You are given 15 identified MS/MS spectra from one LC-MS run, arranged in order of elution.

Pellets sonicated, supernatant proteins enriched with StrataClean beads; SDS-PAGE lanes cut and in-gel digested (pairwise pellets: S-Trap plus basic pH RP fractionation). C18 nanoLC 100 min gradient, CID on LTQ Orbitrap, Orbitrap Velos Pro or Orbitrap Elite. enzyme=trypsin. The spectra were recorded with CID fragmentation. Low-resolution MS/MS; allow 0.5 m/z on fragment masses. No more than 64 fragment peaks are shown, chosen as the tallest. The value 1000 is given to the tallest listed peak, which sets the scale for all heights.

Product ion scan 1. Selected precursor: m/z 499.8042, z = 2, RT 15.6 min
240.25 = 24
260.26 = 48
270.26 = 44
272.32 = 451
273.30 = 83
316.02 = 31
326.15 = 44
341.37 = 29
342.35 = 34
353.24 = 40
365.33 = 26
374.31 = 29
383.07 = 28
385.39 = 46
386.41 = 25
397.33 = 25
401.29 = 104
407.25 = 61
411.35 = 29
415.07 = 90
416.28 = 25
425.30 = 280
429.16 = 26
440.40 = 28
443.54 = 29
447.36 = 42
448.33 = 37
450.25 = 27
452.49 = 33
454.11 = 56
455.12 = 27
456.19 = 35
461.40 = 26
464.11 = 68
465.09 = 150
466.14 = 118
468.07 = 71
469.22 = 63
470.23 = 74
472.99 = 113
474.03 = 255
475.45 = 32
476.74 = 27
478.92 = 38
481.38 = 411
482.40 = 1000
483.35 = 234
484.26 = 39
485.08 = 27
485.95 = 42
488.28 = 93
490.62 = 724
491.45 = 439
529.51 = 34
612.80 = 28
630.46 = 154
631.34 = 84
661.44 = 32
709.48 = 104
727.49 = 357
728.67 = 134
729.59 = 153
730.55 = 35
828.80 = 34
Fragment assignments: 272.32 y(2)+ | 401.29 y(3)+ | 630.46 y(5)+ | 729.59 y(6)+ | 415.07 y(7)++ | 270.26 b(3)+ | 727.49 b(7)+ | 709.48 b(7)-H2O+ | 341.37 a(4)+ | 490.62 parent-H2O++ | 631.34 y(5)+ isotope | 728.67 b(7)+ isotope | 730.55 y(6)+ isotope
Leading candidate: VAVVTKEPR (0.99)

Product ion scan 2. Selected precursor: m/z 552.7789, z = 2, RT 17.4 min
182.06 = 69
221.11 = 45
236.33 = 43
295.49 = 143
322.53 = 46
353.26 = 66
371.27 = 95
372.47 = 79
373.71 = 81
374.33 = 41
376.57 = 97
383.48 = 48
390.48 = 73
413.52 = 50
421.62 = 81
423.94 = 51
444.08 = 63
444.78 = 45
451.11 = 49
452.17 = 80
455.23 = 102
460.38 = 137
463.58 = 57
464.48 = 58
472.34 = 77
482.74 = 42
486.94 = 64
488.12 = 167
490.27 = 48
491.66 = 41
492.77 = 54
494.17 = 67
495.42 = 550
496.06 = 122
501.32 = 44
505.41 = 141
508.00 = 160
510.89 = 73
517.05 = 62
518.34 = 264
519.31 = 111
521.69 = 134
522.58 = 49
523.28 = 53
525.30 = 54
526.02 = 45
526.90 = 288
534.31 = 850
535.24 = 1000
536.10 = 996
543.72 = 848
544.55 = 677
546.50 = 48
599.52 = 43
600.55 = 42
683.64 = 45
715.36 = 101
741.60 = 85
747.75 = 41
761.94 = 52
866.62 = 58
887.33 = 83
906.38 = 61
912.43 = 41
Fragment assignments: 505.41 y(5)+ | 373.71 y(7)++ | 495.42 y(10)++ | 715.36 b(7)+ | 887.33 b(9)+ | 543.72 parent-H2O++
Leading candidate: DAGDKIDATAK (0.95)

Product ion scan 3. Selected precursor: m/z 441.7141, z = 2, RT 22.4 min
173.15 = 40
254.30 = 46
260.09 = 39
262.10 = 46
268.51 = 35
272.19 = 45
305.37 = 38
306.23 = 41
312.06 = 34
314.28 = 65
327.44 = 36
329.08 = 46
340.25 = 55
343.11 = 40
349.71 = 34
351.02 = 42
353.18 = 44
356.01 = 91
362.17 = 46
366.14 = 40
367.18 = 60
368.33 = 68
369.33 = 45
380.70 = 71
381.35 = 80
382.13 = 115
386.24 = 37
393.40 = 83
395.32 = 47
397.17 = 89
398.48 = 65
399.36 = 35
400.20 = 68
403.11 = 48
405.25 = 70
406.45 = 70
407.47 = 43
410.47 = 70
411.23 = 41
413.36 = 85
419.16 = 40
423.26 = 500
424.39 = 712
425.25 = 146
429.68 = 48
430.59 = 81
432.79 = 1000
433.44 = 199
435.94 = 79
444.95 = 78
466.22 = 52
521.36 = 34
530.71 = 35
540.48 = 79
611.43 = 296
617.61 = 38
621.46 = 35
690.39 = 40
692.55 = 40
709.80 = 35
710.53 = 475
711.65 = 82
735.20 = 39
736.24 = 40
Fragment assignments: 611.43 y(5)+ | 710.53 y(6)+ | 356.01 y(6)++ | 173.15 b(2)+ | 272.19 b(3)+ | 621.46 b(6)+ | 692.55 y(6)-H2O+ | 254.30 b(3)-H2O+ | 432.79 parent-H2O++ | 711.65 y(6)+ isotope
Leading candidate: ATVADYDK (0.99)

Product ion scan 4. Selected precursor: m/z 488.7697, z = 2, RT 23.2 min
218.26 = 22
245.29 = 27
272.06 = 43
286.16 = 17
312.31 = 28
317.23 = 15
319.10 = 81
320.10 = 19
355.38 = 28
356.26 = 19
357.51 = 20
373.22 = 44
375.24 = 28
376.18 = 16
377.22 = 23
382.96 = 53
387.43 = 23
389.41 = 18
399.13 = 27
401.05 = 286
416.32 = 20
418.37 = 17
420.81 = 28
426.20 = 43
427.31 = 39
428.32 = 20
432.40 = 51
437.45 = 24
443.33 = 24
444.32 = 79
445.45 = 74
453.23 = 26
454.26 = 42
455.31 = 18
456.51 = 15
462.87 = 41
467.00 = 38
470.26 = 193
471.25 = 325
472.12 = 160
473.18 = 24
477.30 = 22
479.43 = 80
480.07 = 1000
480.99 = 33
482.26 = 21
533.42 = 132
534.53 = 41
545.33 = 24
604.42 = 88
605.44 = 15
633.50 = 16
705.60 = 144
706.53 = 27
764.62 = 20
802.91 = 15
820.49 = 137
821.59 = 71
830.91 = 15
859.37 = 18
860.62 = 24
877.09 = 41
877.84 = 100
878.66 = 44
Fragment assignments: 218.26 y(2)+ | 319.10 y(3)+ | 432.40 y(4)+ | 533.42 y(5)+ | 604.42 y(6)+ | 705.60 y(7)+ | 820.49 y(8)+ | 272.06 b(3)+ | 373.22 b(4)+ | 444.32 b(5)+ | 545.33 b(6)+ | 426.20 b(5)-H2O+ | 480.07 parent-H2O++ | 534.53 y(5)+ isotope | 605.44 y(6)+ isotope | 706.53 y(7)+ isotope | 821.59 y(8)+ isotope
Leading candidate: VGDTATLTAK (0.99)

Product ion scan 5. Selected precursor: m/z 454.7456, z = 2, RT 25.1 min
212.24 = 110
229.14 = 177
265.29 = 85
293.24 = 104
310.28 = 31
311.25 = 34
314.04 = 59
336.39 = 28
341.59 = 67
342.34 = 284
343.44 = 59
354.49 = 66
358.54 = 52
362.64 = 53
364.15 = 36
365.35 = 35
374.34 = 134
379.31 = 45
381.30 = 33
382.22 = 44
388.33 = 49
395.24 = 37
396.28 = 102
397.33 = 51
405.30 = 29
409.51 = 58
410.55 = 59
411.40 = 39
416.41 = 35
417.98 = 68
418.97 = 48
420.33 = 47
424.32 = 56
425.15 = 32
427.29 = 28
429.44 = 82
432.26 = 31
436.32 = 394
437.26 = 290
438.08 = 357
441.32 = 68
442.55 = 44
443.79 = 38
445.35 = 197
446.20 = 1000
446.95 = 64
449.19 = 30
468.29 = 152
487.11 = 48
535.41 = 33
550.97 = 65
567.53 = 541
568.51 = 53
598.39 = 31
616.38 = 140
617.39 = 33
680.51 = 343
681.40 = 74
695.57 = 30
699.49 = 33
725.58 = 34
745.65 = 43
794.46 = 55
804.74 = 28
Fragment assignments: 310.28 y(2)+ | 397.33 y(3)+ | 468.29 y(4)+ | 567.53 y(5)+ | 680.51 y(6)+ | 794.46 y(7)+ | 229.14 b(2)+ | 342.34 b(3)+ | 441.32 b(4)+ | 293.24 y(2)-NH3+ | 379.31 y(3)-H2O+ | 212.24 b(2)-NH3+ | 424.32 b(4)-NH3+ | 446.20 parent-H2O++ | 568.51 y(5)+ isotope | 681.40 y(6)+ isotope
Leading candidate: NNIVASYK (0.99)

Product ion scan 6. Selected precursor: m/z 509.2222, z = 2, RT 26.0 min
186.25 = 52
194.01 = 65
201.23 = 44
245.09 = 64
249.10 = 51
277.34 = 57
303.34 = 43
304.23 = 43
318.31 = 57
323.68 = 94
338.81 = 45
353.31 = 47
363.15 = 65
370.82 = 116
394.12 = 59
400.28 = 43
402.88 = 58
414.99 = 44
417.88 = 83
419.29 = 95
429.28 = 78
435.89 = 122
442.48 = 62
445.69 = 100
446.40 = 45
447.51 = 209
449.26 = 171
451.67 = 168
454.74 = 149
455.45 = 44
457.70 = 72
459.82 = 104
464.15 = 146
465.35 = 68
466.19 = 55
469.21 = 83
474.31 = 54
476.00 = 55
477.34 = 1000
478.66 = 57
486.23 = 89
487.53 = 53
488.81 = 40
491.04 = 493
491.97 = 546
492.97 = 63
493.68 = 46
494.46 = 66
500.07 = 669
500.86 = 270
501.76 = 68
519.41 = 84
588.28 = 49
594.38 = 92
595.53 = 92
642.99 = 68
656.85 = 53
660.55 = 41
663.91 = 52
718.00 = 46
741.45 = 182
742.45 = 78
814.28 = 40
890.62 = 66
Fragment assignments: 303.34 y(3)+ | 447.51 y(5)+ | 594.38 y(6)+ | 741.45 y(7)+ | 435.89 y(8)++ | 277.34 b(2)+ | 814.28 b(7)+ | 186.25 y(2)-H2O+ | 429.28 y(5)-H2O+ | 249.10 a(2)+ | 500.07 parent-H2O++ | 742.45 y(7)+ isotope
Leading candidate: M[Oxidation]EM[Oxidation]FGSVGK (0.99)

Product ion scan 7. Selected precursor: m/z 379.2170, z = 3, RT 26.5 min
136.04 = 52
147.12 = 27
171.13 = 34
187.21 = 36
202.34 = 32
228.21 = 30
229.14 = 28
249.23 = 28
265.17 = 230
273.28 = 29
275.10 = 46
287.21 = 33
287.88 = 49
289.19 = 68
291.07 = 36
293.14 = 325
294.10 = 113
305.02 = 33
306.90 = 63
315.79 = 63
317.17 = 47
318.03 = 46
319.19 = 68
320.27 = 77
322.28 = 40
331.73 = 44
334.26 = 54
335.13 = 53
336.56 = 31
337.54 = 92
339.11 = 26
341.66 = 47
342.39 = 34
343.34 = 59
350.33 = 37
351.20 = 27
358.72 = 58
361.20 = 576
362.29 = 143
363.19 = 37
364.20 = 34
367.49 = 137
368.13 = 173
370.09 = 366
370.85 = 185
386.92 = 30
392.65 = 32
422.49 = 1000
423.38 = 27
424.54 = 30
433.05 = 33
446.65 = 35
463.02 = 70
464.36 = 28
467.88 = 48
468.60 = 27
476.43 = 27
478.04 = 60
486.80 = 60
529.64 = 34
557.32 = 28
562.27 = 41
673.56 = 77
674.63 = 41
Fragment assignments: 147.12 y(1)+ | 422.49 y(8)++ | 293.14 b(2)+ | 562.27 b(5)+ | 265.17 a(2)+ | 337.54 y(6)++ or b(6)-H2O++
Leading candidate: YEAVVEAVKK (0.99)

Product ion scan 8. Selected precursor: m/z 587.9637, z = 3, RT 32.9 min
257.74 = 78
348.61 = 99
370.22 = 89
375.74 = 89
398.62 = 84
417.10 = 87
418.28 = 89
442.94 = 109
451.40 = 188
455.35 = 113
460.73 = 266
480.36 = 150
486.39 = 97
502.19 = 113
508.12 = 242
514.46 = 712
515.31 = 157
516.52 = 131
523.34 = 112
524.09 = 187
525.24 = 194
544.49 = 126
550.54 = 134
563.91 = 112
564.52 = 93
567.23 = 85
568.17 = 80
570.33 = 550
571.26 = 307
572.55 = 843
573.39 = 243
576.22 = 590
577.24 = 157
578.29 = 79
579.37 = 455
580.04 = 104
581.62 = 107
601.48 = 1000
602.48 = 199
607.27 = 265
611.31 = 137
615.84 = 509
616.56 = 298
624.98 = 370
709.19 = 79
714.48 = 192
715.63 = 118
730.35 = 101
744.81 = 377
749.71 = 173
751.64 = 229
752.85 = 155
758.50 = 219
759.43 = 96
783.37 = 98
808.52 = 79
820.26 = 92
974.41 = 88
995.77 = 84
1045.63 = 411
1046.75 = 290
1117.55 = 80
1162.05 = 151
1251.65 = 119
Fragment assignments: 514.46 y(5)+ | 257.74 y(5)++ | 601.48 y(6)+ | 714.48 y(7)+ | 758.50 y(14)++ | 581.62 b(10)++ | 624.98 b(11)++ | 751.64 b(14)++ | 808.52 b(15)++ | 486.39 b(4)-H2O+ | 451.40 b(8)-H2O++ | 572.55 b(10)-H2O++ | 615.84 b(11)-H2O++ | 515.31 y(5)+ isotope | 602.48 y(6)+ isotope
Leading candidate: VFTRENGDELSPGVNK (0.99)

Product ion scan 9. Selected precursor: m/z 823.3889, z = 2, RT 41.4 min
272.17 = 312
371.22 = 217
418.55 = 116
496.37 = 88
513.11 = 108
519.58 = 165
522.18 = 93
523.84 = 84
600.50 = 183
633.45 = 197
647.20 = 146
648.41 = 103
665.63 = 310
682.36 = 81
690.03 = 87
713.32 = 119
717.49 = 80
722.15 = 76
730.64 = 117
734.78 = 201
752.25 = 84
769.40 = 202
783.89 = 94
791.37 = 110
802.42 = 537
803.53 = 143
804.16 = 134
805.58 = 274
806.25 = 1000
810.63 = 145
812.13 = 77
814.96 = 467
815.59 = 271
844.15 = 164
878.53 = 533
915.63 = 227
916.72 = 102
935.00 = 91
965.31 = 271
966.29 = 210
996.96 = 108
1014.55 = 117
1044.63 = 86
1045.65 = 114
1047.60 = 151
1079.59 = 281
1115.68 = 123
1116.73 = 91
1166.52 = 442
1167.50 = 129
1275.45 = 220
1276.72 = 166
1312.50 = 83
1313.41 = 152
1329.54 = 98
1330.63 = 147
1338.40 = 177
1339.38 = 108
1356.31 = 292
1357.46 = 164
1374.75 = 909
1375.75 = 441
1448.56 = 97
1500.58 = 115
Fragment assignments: 272.17 y(2)+ | 371.22 y(3)+ | 600.50 y(5)+ | 802.42 y(7)+ | 915.63 y(8)+ | 1044.63 y(9)+ | 1115.68 y(10)+ | 1275.45 b(12)+ | 1374.75 b(13)+ | 513.11 b(5)-H2O+ | 713.32 b(7)-H2O+ | 803.53 y(7)+ isotope | 916.72 y(8)+ isotope | 1116.73 y(10)+ isotope | 1375.75 b(13)+ isotope
Leading candidate: EDNTAAEISDQTVPR (0.99)

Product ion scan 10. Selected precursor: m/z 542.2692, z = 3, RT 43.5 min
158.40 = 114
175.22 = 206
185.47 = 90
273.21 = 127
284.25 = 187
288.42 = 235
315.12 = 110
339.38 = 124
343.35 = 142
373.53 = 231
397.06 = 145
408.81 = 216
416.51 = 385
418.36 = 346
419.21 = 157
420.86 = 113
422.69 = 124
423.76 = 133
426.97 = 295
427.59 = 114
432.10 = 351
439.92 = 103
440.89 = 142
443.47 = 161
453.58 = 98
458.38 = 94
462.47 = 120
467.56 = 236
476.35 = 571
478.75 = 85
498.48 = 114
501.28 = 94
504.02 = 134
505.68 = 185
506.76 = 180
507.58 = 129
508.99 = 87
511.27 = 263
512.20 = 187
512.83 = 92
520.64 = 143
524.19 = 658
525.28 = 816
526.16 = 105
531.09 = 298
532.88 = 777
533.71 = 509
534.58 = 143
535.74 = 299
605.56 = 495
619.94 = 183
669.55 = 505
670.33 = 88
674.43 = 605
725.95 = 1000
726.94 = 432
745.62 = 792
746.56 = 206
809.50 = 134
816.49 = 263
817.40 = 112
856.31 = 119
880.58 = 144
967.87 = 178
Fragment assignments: 175.22 y(1)+ | 288.42 y(2)+ | 416.51 y(3)+ | 674.43 y(5)+ | 745.62 y(6)+ | 373.53 y(6)++ | 816.49 y(7)+ | 408.81 y(7)++ | 458.38 y(8)++ | 508.99 y(13)+++ | 809.50 b(7)+ | 880.58 b(8)+ | 440.89 b(8)++ | 476.35 b(9)++ | 605.56 b(11)++ | 669.55 b(12)++ | 725.95 b(13)++ | 339.38 a(3)+ | 746.56 y(6)+ isotope | 817.40 y(7)+ isotope
Leading candidate: TQHDDLVAAEEQLR (0.99)

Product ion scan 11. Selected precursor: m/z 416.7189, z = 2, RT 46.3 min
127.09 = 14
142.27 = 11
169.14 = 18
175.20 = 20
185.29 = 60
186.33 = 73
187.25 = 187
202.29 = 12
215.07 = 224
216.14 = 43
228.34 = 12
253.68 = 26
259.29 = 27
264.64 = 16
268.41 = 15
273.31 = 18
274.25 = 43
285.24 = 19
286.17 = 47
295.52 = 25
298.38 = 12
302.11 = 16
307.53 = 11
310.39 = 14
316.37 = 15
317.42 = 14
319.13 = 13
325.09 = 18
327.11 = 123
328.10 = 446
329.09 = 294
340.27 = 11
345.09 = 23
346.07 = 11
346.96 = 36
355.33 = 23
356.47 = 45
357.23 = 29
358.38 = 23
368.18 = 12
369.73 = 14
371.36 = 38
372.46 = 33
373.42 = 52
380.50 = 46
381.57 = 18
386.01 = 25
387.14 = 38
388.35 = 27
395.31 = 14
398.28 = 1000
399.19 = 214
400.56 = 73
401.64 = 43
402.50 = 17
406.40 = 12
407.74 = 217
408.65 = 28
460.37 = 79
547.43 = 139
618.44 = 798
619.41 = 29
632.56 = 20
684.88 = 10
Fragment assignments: 274.25 y(2)+ | 460.37 y(3)+ | 547.43 y(4)+ | 618.44 y(5)+ | 215.07 b(2)+ | 286.17 b(3)+ | 355.33 b(4)-H2O+ | 187.25 a(2)+ | 407.74 parent-H2O++ | 619.41 y(5)+ isotope
Leading candidate: DVASWVR (0.95)

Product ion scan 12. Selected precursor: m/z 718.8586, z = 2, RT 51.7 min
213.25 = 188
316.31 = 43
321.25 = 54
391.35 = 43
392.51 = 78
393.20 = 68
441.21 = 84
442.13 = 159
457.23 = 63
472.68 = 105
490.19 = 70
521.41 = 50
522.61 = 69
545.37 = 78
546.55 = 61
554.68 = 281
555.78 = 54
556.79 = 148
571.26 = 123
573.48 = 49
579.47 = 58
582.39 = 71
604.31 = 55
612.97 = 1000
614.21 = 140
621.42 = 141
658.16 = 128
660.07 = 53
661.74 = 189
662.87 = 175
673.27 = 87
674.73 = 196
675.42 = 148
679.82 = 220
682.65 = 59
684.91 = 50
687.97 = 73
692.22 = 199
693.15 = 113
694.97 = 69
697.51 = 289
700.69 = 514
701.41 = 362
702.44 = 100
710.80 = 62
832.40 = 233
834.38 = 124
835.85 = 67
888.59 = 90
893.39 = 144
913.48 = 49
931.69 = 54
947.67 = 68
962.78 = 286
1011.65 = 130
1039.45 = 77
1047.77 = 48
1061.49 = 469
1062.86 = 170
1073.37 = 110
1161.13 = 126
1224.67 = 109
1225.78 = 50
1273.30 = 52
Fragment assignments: 391.35 y(3)+ | 621.42 y(5)+ | 832.40 y(7)+ | 947.67 y(8)+ | 1061.49 y(9)+ | 1224.67 y(10)+ | 612.97 y(10)++ | 213.25 b(2)+ | 490.19 b(4)+ | 701.41 b(6)-H2O+ or y(6)-NH3+ | 1225.78 y(10)+ isotope
Leading candidate: LVYNDNPTELMK (0.99)

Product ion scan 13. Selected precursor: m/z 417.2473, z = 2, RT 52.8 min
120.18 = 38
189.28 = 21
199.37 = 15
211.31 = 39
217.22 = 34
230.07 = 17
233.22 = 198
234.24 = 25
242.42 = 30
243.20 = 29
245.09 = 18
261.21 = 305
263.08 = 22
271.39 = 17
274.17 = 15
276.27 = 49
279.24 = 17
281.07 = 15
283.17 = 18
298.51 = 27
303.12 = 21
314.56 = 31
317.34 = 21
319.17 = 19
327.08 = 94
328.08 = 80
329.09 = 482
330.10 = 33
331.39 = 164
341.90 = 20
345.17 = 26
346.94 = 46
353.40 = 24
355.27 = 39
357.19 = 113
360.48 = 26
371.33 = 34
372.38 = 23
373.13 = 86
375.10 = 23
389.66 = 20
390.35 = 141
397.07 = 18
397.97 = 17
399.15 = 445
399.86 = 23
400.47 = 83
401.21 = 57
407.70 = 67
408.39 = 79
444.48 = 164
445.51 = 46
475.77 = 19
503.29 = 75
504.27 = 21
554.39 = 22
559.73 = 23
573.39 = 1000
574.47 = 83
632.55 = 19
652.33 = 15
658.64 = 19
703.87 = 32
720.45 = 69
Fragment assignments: 331.39 y(3)+ | 444.48 y(4)+ | 573.39 y(5)+ | 720.45 y(6)+ | 261.21 b(2)+ | 390.35 b(3)+ | 503.29 b(4)+ | 233.22 a(2)+ | 120.18 imm. F | 445.51 y(4)+ isotope | 504.27 b(4)+ isotope | 574.47 y(5)+ isotope
Leading candidate: LFELGVR (0.95)

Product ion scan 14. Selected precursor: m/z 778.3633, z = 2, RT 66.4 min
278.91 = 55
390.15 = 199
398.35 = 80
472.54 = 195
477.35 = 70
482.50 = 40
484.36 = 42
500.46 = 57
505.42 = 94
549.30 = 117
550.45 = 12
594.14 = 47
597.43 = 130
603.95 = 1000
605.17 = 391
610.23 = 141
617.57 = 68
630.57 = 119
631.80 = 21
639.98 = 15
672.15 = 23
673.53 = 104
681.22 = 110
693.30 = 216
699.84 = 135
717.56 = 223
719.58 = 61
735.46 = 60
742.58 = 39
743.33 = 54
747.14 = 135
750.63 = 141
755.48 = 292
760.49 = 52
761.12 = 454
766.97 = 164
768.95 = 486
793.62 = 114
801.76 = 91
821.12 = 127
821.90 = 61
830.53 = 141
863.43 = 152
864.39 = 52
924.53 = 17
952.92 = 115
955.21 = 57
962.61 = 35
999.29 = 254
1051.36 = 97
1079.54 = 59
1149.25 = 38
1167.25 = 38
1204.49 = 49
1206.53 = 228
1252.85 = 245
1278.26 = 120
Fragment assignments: 390.15 y(4)+ | 505.42 y(5)+ | 735.46 y(7)+ | 863.43 y(8)+ | 962.61 y(9)+ | 1206.53 y(11)+ | 603.95 y(11)++ | 278.91 b(2)+ | 594.14 b(5)+ | 693.30 b(6)+ | 821.12 b(7)+ | 1051.36 b(9)+ | 768.95 parent-H2O++ | 864.39 y(8)+ isotope
Leading candidate: YDAPFVQMVDASGR (0.99)

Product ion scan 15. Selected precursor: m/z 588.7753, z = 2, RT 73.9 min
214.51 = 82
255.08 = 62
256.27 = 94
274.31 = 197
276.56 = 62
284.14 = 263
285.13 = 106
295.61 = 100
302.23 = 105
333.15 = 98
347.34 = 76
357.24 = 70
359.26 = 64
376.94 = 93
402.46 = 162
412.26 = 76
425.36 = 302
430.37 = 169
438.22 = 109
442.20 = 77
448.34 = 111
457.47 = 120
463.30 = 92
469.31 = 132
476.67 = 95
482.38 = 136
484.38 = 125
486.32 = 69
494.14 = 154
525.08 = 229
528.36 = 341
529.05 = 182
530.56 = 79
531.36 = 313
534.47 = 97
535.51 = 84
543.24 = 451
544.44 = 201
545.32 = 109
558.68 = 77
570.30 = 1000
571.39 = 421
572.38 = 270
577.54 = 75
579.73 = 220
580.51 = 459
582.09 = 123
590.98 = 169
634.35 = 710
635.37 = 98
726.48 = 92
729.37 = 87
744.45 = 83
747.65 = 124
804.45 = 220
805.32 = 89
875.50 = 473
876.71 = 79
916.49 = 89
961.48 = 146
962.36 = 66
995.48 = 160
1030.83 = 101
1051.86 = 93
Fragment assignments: 347.34 y(3)+ | 448.34 y(4)+ | 634.35 y(5)+ | 804.45 y(7)+ | 875.50 y(8)+ | 438.22 y(8)++ | 531.36 y(9)++ | 302.23 b(2)+ | 543.24 b(5)+ | 729.37 b(6)+ | 284.14 b(2)-H2O+ | 412.26 b(4)-H2O+ | 579.73 parent-H2O++ | 544.44 b(5)+ isotope | 635.37 y(5)+ isotope | 805.32 y(7)+ isotope
Leading candidate: DWAGLWTDGR (0.99)